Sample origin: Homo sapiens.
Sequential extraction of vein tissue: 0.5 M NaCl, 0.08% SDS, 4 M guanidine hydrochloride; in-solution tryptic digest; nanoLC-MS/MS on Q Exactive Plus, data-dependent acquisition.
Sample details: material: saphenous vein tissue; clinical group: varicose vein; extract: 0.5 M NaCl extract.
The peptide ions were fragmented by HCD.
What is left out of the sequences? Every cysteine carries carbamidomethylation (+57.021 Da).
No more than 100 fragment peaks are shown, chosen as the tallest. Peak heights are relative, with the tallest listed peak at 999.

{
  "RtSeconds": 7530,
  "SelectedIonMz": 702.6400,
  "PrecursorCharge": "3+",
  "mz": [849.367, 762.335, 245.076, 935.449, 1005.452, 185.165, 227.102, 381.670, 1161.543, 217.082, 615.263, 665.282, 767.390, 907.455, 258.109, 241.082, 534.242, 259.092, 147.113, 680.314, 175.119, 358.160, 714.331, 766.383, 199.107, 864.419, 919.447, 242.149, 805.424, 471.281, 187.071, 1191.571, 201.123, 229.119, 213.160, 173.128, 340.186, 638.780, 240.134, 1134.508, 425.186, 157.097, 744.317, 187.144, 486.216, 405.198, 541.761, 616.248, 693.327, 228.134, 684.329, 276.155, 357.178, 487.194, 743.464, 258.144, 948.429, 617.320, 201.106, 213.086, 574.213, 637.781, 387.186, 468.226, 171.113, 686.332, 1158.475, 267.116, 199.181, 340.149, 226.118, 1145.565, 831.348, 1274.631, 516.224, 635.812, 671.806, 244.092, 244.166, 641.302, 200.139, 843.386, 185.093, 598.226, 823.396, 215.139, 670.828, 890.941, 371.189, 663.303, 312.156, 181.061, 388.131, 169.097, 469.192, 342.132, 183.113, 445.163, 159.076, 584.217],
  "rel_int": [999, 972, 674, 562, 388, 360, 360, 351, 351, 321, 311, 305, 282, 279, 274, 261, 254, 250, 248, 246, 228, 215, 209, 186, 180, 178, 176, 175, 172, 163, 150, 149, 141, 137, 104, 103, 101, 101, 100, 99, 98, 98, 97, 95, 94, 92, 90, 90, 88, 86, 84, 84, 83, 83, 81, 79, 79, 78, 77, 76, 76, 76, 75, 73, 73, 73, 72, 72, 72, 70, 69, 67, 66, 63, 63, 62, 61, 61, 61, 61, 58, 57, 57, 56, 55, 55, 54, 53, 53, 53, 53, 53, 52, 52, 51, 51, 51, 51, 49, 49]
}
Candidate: DEIQEVEEEGVSPMEEEK - 99%
Calculated mass: 2104.8994 Da
Error: -0.6 ppm
Intensity explained: 54%
Cleavages seen: 15 of 17
Organism: Homo sapiens
Measured neutral mass: 2104.898 Da
Annotation: 147.113 y1+; 157.097 int GV; 159.076 int EG-CO; 185.093 int SP; 187.071 int EG; 201.123 int EV-CO; 217.082 a2+; 229.119 int EV; 241.082 int EE-H2O; 242.149 int IQ; 245.076 b2+; 258.109 int QE; 258.144 y2-H2O+; 259.092 int EE; 276.155 y2+; 340.149 b3-H2O+; 357.178 int QEV; 358.160 b3+; 371.189 int EIQ; 381.670 y6++; 387.186 y3-H2O+; 405.198 y3+; 425.186 y7++; 469.192 b4-NH3+; 486.216 b4+; 516.224 y4-H2O+; 534.242 y4+; 598.226 b5-NH3+; 615.263 b5+; 665.282 y5+; 686.332 a6+; 714.331 b6+; 744.317 y6-H2O+; 762.335 y6+; 831.348 y7-H2O+; 849.367 y7+; 948.429 y8+; 1005.452 y9+; 1134.508 y10+; 1158.475 b10+